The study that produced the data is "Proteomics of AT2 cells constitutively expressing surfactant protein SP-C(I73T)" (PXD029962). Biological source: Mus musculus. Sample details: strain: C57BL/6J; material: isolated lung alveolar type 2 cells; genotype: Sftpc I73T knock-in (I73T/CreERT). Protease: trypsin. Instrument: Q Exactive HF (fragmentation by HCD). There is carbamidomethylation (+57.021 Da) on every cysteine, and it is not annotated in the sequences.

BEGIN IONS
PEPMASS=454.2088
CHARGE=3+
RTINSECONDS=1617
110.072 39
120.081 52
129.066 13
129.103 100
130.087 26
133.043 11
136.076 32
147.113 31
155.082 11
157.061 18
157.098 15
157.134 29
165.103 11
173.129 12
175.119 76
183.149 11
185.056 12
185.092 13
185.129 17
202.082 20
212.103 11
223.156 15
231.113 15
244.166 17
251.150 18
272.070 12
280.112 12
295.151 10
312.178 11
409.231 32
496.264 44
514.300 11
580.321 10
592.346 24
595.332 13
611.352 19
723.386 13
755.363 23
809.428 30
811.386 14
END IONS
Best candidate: SNEFQCVSPHR
How sure: very strong
Mods: only the fixed ones
Formula: C56H85N19O19S
Explained intensity: 38%
Cleavages seen: 7 of 10
Protein: Low-density lipoprotein receptor-related protein 2 (Lrp2, A2ARV4)
Species: Mus musculus
Measured neutral mass: 1359.605 Da
What each peak is: immonium H at 110.072 | immonium F at 120.081 | immonium C(cam) at 133.043 | y1 at 175.119 | b2-NH3 at 185.056 | b2 at 202.082 | y2-NH3 at 295.151 | y2 at 312.178 | y3 at 409.231 | y4 at 496.264 | y5 at 595.332 | y6 at 755.363